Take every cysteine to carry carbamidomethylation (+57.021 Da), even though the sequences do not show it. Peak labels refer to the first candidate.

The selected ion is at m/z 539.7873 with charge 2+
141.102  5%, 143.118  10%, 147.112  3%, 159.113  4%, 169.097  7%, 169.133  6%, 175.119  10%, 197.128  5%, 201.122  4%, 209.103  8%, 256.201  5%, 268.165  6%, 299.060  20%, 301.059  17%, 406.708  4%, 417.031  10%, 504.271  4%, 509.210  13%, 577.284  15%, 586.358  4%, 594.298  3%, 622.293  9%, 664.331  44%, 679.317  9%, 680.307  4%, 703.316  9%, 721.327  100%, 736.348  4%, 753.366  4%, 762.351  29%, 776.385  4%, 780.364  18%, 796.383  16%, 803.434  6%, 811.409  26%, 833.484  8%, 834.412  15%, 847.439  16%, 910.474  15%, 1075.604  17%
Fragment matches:
| m/z | ion |
|---|---|
| 175.119 | y1 +R |
| 811.409 | y7 |
| 910.474 | y8 +V |
| 169.097 | b2 +PA |
| 268.165 | b3 +V |
| 847.439 | b8 |
| 141.102 | a2 |
Rank 1: PAVFGDFLGR
ID confidence: 0.99
Modified residues: none
Intensity explained: 16%
Order taken from the database: P1-A2, F4-L8

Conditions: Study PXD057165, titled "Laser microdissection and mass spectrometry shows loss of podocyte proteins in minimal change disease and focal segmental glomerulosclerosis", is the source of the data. Biological source: Homo sapiens. Observational proteomic study comparing podocyte proteins in laser-microdissected glomeruli from kidney biopsies of adults with minimal change disease and primary focal segmental glomerulosclerosis against membranous nephropathy (proteinuric control) and time-zero kidney transplant biopsies (nonproteinuric control). Each case was processed and analysed separately by label-free LC-MS/MS. Sample conditions: material: kidney glomeruli (laser-microdissected, FFPE biopsy); clinical group: control (time zero kidney transplant). The digest was prepared with trypsin. Instrument used: Q Exactive.